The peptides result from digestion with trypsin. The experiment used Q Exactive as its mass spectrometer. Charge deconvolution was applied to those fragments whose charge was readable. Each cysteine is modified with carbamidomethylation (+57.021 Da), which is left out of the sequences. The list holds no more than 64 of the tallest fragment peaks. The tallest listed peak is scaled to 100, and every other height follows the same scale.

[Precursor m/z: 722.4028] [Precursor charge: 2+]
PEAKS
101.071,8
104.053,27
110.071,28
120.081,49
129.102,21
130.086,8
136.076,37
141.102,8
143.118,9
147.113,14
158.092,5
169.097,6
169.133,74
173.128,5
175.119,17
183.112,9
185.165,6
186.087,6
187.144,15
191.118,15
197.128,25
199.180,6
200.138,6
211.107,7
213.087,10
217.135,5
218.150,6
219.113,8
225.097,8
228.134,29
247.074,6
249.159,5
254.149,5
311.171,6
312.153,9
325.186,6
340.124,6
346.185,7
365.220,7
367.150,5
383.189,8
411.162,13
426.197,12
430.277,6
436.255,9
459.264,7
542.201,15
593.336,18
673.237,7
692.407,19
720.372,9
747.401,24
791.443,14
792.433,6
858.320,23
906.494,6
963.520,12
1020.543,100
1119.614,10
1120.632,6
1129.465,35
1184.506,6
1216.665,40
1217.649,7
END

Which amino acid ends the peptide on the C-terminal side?
Arginine (R).

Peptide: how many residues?
A total of 14 residues.

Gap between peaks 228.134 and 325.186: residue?
gap=97.052; residue=proline (P); residue mass=97.053

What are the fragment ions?
136.08,immonium Y
158.09,y1-NH3
175.12,y1
200.14,a2
211.11,b2-NH3
228.13,b2
254.15,int PVG
311.17,int NPV
325.19,b3
426.20,int PVGGD
430.28,y4
593.34,y5
692.41,y6
906.49,y8
963.52,y9
1020.54,y10
1119.61,y11
1216.67,y12

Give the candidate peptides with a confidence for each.
INPVGGDVVYAALR
Estimated confidence: 99%

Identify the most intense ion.
The peak at m/z 1020.543 is y10: the last 10 residues (GGDVVYAALR), charge 1+.

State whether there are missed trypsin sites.
None.